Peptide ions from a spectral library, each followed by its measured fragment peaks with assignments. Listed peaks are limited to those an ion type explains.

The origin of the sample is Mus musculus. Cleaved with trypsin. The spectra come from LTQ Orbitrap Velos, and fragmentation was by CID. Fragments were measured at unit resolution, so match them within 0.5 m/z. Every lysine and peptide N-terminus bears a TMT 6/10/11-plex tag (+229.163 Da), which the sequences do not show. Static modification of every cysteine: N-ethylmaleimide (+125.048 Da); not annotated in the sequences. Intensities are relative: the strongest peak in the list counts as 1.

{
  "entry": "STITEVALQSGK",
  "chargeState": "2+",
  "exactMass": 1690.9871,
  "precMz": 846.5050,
  "mz_array": [359.23, 376.25, 418.28, 433.27, 520.34, 531.33, 532.42, 631.37, 632.44, 648.42, 733.53, 743.46, 761.40, 832.48, 833.49, 837.57, 860.42, 861.45, 931.49, 1042.62, 1044.55, 1045.48, 1060.59, 1061.53, 1161.55, 1162.51, 1172.67, 1173.59, 1259.61, 1274.61, 1316.67, 1375.71, 1376.79],
  "intensity_array": [0.08, 0.17, 0.09, 0.12, 0.36, 0.26, 0.05, 0.10, 0.18, 0.39, 0.07, 0.08, 1.00, 0.59, 0.12, 0.42, 0.42, 0.06, 0.88, 0.07, 0.36, 0.10, 0.22, 0.13, 0.49, 0.18, 0.20, 0.08, 0.09, 0.14, 0.09, 0.10, 0.06],
  "label": ["y1-NH3", "y1", "b2", "y2", "y3", "b3", "b3 isotope", "y4-NH3", "b4", "y4", "a5", "y5-H2O or b5-H2O", "y5 or b5", "y6", "y6 isotope", "precursor-H2O++", "b6", "b6 isotope", "y7 or b7", "y8-H2O", "b8", "b8 isotope", "y8", "y8 isotope", "y9", "y9 isotope", "b9", "b9 isotope", "b10", "y10", "b11", "y11", "y11 isotope"]
}
Est. probability: 99%

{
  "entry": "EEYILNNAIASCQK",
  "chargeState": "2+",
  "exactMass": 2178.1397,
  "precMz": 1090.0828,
  "mz_array": [460.16, 488.27, 489.24, 651.28, 652.29, 732.34, 733.41, 736.42, 764.38, 765.36, 819.49, 877.46, 890.41, 891.43, 991.50, 992.52, 1003.55, 1074.61, 1105.58, 1176.54, 1188.62, 1272.64, 1289.57, 1302.56, 1360.68, 1415.68, 1528.79],
  "intensity_array": [0.16, 0.55, 0.17, 0.84, 0.25, 0.32, 0.18, 0.19, 0.87, 0.51, 0.67, 0.68, 1.00, 0.67, 0.58, 0.37, 0.51, 0.38, 0.20, 0.45, 0.40, 0.18, 0.40, 0.60, 0.27, 0.67, 0.16],
  "label": ["a2", "b2", "b2 isotope", "b3", "b3 isotope", "y3", "y3 isotope", "a4", "b4", "b4 isotope", "y4", "b5", "y5", "y5 isotope", "b6", "b6 isotope", "y6", "y7", "b7", "b8", "y8", "b9-NH3", "b9", "y9", "b10", "y10", "y11"]
}
Est. probability: 99%